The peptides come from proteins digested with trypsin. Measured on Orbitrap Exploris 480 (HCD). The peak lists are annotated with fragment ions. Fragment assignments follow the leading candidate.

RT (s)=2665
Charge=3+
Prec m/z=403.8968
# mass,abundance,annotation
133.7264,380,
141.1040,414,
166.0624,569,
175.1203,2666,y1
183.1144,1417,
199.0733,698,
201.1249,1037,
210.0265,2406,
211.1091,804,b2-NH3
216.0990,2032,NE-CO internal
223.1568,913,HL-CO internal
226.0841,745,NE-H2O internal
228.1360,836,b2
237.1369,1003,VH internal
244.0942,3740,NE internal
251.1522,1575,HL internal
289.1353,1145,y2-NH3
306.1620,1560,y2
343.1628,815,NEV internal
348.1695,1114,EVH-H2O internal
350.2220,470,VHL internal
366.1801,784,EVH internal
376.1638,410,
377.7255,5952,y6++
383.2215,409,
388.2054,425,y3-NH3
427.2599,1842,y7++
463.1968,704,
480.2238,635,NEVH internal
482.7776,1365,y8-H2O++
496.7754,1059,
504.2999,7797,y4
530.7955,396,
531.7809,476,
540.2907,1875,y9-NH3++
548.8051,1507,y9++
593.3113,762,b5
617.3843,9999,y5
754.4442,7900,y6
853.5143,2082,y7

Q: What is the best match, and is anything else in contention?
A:
1. LNEVHLVVMR, very strong

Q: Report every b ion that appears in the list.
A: b2 and b5.